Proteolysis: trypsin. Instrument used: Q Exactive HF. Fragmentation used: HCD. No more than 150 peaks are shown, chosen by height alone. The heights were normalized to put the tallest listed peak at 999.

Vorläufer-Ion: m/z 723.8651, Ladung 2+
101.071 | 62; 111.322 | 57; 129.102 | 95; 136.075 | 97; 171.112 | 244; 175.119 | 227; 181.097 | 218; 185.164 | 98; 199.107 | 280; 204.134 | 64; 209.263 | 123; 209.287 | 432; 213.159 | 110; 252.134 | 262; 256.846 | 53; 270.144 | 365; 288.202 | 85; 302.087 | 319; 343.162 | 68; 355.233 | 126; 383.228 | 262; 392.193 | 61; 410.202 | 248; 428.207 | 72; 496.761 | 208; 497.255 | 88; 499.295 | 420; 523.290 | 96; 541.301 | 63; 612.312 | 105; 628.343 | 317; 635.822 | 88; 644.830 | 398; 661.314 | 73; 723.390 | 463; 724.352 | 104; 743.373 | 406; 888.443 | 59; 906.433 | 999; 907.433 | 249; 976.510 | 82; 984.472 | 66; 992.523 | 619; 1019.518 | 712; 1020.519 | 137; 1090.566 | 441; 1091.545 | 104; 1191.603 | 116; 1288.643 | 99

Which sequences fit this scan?
GTPTAIYDEPLNR
Est. probability: 99%

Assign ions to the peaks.
136.075 immonium Y; 171.112 internal-TP-CO; 175.119 y1; 181.097 internal-TP-H2O; 199.107 internal-TP; 252.134 internal-PTA-H2O; 270.144 internal-PTA; 383.228 internal-PTAI; 410.202 b5-H2O; 428.207 b5; 499.295 y4; 523.290 b6-H2O; 541.301 b6; 628.343 y5; 635.822 y11-H2O++; 644.830 y11++; 743.373 y6; 906.433 y7; 907.433 y7 13C; 1019.518 y8; 1020.519 y8 13C; 1090.566 y9; 1191.603 y10; 1288.643 y11